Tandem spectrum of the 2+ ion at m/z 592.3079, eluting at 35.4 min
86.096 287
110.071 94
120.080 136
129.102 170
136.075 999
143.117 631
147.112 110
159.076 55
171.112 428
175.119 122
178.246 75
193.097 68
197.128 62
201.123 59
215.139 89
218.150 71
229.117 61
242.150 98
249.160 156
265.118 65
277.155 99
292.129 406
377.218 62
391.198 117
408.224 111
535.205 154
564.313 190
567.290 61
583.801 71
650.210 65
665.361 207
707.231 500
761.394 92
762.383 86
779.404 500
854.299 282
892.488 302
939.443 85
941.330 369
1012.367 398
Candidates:
#1 AGYLNTGVW[Trp->Kynurenin]AK [high]
Matched intensity: 50%
Bonds covered: 7 of 10
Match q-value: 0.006
Protein: Phosphoserine aminotransferase (serC, A0A2D3L5L3)
Location: 91-101
Organism: Prevotella intermedia
Residues whose order the peaks leave open: A1-Y3, G7-V8
Peaks accounted for: 86.096 L/I immonium, 129.102 y1-H2O, 136.075 Y immonium, 147.112 y1, 159.076 TG internal, 201.123 y2-NH3, 218.150 y2, 249.160 YL-CO internal, 277.155 YL internal, 292.129 b3, 391.198 y3-NH3, 408.224 y3, 564.313 y5, 665.361 y6, 761.394 y7-H2O, 762.383 y7-NH3, 779.404 y7, 892.488 y8

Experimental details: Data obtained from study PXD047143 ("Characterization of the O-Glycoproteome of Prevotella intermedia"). Biological source: Prevotella intermedia ATCC 25611 = DSM 20706. Conditions of this sample: strain: ATCC 25611. The proteins were cleaved with trypsin. The instrument was Orbitrap Fusion Lumos.